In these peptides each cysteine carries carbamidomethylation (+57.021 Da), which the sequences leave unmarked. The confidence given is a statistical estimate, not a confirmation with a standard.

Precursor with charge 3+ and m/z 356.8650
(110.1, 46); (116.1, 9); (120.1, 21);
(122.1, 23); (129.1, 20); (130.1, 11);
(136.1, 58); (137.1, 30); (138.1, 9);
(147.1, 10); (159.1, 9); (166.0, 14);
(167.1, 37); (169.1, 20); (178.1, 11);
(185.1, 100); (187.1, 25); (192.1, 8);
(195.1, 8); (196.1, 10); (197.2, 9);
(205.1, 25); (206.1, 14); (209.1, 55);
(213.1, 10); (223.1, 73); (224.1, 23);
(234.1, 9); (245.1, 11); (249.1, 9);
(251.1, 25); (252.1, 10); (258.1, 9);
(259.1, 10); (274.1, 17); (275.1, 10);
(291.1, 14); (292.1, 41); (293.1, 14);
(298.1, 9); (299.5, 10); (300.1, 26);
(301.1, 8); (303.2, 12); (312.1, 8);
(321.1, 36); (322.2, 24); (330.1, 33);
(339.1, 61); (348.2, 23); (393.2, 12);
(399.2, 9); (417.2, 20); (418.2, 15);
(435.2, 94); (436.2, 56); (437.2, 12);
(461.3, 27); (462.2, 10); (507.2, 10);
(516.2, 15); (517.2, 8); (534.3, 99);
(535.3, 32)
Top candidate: K[Label:13C(6)15N(2)]SDPVVSYR[Label:13C(6)15N(4)] [0.99]
PTMs: a heavy SILAC label on K1 and a heavy SILAC label on R9
Molecular formula: C34[13C]12H75N7[15N]6O15
Theoretical neutral mass: 1067.5730 Da
Matched intensity: 36%
Cleavages seen: 5 of 8
Taxon: Homo sapiens
Order not fixed by the main ion series: K1-D3, P4-V5
Fragment ions: 136.1: immonium Y; 167.1: y1-H2O; 185.1: y1; 321.1: b3-H2O; 330.1: y2-H2O; 339.1: b3; 348.2: y2; 417.2: y3-H2O; 435.2: y3; 534.3: y4

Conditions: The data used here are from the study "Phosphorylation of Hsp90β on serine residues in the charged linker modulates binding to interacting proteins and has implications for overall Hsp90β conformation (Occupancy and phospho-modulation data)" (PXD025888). Organism: Homo sapiens. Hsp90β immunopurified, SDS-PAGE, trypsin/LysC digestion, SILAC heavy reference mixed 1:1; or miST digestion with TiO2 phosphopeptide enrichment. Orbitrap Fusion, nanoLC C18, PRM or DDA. Spectra from Orbitrap Fusion. Fragment tolerance: 0.5 m/z.